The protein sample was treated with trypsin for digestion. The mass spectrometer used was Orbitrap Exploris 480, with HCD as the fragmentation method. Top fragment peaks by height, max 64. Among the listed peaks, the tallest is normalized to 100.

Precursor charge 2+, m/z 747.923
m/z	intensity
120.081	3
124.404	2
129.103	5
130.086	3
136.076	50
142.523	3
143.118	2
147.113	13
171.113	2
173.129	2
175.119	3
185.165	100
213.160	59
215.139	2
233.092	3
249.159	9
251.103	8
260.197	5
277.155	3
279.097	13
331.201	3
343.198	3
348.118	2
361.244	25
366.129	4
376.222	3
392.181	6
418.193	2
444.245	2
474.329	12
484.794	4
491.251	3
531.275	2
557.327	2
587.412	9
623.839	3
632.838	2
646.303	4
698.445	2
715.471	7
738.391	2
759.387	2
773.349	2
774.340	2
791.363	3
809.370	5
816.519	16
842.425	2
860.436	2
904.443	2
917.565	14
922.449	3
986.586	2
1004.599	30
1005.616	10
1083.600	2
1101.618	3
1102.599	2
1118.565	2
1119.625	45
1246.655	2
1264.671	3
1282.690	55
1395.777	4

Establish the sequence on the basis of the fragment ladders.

The precursor's neutral mass is 1493.831 Da, given m/z 747.923 and charge 2+.

y series from the C-terminal end, starting value H2O + H+ (19.018):
y1 147.113: +128.095 = K
y2 260.197: +113.084 = L/I
y3 361.244: +101.047 = T
y4 474.329: +113.085 = L/I
y5 587.412: +113.083 = L/I
y6 715.471: +128.059 = Q
y7 816.519: +101.048 = T
y8 917.565: +101.046 = T
y9 1004.599: +87.034 = S
y10 1119.625: +115.026 = D
y11 1282.690: +163.065 = Y
y12 1395.777: +113.087 = L/I
Beyond the last y ion, up to the whole peptide (MH+): 99.06 = V

b series, read from the N-terminus, starting from a proton (1.007):
b2 213.160: +212.153 = a gap (could be L/I + V, in either order)
b3 376.222: +163.062 = Y
b4 491.251: +115.029 = D

The match is the peptide VLYDSTTQLITLK. Its calculated mass is 1493.834 Da. The ladders do not distinguish L from I.

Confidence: confident, 99%
Labelled peaks:
ion	m/z
y1-H2O	129.103
y1-NH3	130.086
immonium Y	136.076
y1	147.113
a2	185.165
b2	213.160
IT internal	215.139
LY-CO internal	249.159
YD-CO internal	251.103
y2	260.197
LY internal	277.155
YD internal	279.097
TQL internal	343.198
YDS-H2O internal	348.118
y3	361.244
YDS internal	366.129
b3	376.222
LYD internal	392.181
STTQ internal	418.193
TTQL internal	444.245
y4	474.329
b4	491.251
y5	587.412
y11-H2O(2+)	632.838
y6-NH3	698.445
y6	715.471
y7	816.519
y8	917.565
y9-H2O	986.586
y9	1004.599
y10-H2O	1101.618
y10-NH3	1102.599
y10	1119.625
y11-H2O	1264.671
y11	1282.690
y12	1395.777